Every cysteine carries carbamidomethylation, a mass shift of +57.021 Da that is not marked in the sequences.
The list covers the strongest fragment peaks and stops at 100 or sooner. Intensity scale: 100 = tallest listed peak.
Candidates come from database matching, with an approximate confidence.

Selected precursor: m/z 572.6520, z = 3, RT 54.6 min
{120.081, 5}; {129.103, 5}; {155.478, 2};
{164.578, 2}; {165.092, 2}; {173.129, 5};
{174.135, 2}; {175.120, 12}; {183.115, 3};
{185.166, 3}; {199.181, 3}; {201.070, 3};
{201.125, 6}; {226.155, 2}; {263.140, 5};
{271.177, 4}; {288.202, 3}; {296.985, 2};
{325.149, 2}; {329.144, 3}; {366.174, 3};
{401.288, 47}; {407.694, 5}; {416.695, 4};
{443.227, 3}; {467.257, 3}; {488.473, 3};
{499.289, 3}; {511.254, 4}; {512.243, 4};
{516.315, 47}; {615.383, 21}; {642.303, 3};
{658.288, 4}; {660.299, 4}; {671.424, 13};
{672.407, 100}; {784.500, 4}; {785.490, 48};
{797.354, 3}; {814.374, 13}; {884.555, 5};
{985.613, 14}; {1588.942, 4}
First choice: MSVDNLATVIGVN(deam)LIR
Est. probability: 99%
Monoisotopic mass: 1714.9288 Da; Precursor error: +3.2 ppm; Share of listed intensity explained: 79%; Bonds covered: 10 of 15; Protein: Rho GTPase-activating protein 25 (ARHGAP25, P42331); Residues the ladder does not order: M1-L6
Annotated peaks: 173.129 -> int. TV-CO, 175.120 -> y1, 183.115 -> int. TV-H2O, 201.070 -> b2-H2O, 201.125 -> int. TV, 271.177 -> y2-NH3, 288.202 -> y2, 329.144 -> int. VDN, 401.288 -> y3, 499.289 -> y4-NH3, 516.315 -> y4, 615.383 -> y5, 642.303 -> b6-H2O, 660.299 -> b6, 672.407 -> y6, 785.490 -> y7, 814.374 -> b8-H2O, 884.555 -> y8, 985.613 -> y9

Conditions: Sample source (organism): Homo sapiens. Peptides were generated by digestion with trypsin. The technique used to fragment the peptides was HCD.